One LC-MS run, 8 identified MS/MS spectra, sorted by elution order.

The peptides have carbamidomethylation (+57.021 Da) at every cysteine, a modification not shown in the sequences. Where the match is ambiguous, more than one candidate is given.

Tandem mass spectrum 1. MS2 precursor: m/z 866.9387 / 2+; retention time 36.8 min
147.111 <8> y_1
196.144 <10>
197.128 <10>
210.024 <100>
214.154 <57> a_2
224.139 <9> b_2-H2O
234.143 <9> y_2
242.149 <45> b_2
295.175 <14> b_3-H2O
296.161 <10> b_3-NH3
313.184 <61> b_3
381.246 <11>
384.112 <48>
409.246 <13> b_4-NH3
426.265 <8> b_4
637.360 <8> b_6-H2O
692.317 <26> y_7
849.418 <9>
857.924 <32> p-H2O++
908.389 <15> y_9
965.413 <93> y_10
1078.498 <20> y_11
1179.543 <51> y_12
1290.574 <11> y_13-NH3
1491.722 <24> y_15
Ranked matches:
  QIALQTLGSEGNTGESK (prob. 0.99)

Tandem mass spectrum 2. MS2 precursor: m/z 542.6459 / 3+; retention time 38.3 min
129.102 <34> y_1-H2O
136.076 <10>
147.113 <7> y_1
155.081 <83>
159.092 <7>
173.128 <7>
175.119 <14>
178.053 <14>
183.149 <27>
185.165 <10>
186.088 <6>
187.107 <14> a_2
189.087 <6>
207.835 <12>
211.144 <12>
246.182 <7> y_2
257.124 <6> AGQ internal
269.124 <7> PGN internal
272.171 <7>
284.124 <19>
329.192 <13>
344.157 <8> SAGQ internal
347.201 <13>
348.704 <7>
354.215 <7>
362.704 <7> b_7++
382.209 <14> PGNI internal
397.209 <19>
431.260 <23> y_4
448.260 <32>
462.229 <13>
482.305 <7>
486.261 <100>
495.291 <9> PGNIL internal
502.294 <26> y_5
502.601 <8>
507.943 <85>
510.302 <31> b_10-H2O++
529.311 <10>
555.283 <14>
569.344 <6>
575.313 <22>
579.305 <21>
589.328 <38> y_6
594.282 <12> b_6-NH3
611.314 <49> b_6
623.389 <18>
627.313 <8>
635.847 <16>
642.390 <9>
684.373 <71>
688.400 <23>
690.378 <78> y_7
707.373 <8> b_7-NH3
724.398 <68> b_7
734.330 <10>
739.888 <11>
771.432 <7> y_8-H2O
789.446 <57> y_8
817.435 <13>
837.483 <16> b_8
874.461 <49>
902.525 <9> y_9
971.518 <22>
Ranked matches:
  DVKPGNILVTSAGQVK (prob. 0.99)
Probably mixed in: IPGELLDTAR [z=2] - y_1 175.119, b_2 211.144, y_3 347.201, b_4 397.209, y_4 462.229, y_5 575.313, y_6 688.400, y_7 817.435, y_8 874.461, y_9 971.518

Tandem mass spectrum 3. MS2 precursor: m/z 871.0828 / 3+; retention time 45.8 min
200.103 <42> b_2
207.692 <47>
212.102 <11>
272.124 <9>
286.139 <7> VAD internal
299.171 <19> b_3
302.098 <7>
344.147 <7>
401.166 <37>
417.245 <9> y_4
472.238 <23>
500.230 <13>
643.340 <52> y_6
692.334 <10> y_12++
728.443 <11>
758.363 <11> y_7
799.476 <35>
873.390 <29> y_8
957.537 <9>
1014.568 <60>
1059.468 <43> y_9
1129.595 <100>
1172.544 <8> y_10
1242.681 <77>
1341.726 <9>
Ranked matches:
  AQVADLEQQASSPNLWDDPEAAQK (prob. 0.90)
Probably mixed in: VGDEVIDGSAAGQLAALR [z=2] - b_3 272.124, b_4 401.166, y_7 728.443, y_8 799.476, y_11 1014.568, y_12 1129.595, y_13 1242.681

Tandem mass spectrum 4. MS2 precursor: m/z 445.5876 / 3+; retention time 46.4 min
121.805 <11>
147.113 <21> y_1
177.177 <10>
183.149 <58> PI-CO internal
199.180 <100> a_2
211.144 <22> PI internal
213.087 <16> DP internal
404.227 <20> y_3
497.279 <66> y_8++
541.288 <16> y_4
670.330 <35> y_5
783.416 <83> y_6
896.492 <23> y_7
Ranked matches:
  ILDPILEHWAK (prob. 0.99)

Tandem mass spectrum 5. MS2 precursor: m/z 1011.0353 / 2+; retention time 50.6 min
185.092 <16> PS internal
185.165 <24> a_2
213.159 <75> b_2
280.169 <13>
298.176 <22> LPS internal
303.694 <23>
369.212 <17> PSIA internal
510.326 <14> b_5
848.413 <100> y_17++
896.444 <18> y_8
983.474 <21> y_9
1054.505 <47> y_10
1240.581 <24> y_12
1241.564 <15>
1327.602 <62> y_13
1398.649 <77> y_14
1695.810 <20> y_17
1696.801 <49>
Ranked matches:
  LVLPSIASGEASASYALSER (prob. 0.90)

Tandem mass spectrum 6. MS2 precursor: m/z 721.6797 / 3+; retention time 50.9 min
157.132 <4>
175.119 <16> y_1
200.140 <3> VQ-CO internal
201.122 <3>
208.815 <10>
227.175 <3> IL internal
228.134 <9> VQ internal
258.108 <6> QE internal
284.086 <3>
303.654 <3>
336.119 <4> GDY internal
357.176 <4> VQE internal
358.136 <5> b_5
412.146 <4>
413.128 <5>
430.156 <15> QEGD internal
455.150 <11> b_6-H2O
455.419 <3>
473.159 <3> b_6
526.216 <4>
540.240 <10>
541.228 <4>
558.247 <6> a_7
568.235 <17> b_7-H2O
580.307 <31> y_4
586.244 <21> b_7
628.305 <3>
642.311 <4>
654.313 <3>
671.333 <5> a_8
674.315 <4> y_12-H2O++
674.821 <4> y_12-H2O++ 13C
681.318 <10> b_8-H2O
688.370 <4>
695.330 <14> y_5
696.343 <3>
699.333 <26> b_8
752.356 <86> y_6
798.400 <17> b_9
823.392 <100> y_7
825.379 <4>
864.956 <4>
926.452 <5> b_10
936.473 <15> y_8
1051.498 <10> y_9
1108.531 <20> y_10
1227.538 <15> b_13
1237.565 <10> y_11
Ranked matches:
  AGGGDDILVQEGDIAGDYLER (prob. 0.99)

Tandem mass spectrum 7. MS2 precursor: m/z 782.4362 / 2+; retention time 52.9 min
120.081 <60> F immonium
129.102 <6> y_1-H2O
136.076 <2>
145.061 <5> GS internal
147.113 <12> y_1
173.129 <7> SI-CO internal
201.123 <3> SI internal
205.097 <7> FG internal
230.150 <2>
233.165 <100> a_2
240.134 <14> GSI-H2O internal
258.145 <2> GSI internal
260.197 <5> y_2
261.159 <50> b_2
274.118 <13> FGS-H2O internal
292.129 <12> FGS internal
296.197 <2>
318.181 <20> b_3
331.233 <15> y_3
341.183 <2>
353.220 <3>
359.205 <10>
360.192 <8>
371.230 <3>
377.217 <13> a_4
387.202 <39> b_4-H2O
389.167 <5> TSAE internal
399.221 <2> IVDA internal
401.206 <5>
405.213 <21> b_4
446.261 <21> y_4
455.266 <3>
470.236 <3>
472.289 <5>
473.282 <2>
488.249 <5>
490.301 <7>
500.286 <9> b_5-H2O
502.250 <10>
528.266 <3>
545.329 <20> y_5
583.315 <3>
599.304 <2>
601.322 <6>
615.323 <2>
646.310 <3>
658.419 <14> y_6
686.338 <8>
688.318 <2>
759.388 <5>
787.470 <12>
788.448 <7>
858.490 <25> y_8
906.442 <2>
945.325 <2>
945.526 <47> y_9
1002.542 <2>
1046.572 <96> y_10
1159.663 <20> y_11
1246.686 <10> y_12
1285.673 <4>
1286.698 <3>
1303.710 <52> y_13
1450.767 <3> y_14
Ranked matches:
  LFGSITSAEIVDAIK (prob. 0.99)

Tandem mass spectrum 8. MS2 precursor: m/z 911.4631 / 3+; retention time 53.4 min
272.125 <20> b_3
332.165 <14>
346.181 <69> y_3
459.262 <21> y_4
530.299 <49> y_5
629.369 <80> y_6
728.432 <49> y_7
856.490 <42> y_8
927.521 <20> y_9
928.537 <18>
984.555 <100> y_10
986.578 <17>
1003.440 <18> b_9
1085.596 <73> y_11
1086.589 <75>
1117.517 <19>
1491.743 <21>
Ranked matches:
  AAEENPDYLIETSTLTGAQVVALGNR (prob. 0.90)

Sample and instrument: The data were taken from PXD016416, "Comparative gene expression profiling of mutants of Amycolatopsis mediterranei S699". The sample is from Amycolatopsis mediterranei S699. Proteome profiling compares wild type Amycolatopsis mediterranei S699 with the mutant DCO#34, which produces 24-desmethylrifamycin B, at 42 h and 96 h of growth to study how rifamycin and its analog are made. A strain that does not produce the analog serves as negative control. Recorded for this sample: material: cells. Protein cleavage by trypsin. Spectra were acquired on Q Exactive.